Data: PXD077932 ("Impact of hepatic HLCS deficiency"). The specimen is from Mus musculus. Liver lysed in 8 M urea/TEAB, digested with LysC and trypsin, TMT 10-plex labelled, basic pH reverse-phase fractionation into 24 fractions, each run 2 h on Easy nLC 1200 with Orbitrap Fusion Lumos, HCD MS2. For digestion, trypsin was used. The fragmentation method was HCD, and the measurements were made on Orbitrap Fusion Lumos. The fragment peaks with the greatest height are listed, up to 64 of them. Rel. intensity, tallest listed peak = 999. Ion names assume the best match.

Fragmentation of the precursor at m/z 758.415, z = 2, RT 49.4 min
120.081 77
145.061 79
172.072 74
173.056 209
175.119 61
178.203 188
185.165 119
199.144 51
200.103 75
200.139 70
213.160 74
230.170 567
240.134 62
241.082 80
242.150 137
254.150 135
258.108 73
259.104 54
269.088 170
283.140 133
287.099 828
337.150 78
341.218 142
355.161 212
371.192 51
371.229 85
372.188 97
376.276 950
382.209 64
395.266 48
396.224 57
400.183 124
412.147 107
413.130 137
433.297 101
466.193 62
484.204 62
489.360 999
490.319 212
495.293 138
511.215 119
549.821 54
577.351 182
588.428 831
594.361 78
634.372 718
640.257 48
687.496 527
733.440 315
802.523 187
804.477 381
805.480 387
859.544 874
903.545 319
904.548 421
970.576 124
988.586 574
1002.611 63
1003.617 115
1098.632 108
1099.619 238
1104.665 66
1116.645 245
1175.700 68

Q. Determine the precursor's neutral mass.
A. A neutral mass of 1514.815 Da follows from (m/z − 1.00728) × 2.

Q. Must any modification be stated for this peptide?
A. Yes. Mods: a TMT 6/10/11-plex tag on K12.

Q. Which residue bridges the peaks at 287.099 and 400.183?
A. Spacing 113.084 -> leucine or isoleucine (L/I), residue mass 113.084.

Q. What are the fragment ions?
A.
- 376.276: y1
- 489.360: y2
- 588.428: y3
- 687.496: y4
- 802.523: y5
- 859.544: y6
- 988.586: y7
- 1116.645: y8
- 173.056: b2
- 287.099: b3
- 400.183: b4
- 970.576: y7-H2O
- 1098.632: y8-H2O
- 1099.619: y8-NH3
- 549.821: y8-H2O 2+
- 269.088: b3-H2O
- 511.215: b5-NH3
- 640.257: b6-NH3
- 145.061: a2
- 259.104: a3
- 372.188: a4
- 172.072: internal GN
- 185.165: internal VL-CO
- 199.144: internal VV
- 213.160: internal VL
- 242.150: internal IQ
- 258.108: internal QE
- 371.192: internal IQE
- 230.170: tag ion

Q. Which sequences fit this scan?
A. DGNIQEGDVVLK(tmt)
Probability: 99%

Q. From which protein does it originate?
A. Tight junction protein 1 (Tjp1, P39447), residues 220 to 231.

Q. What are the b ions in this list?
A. b2, b3 and b4.

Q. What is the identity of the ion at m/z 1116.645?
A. For m/z 1116.645, the assignment is y8: the last 8 residues (QEGDVVLK), charge 1+.

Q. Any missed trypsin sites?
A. It has none.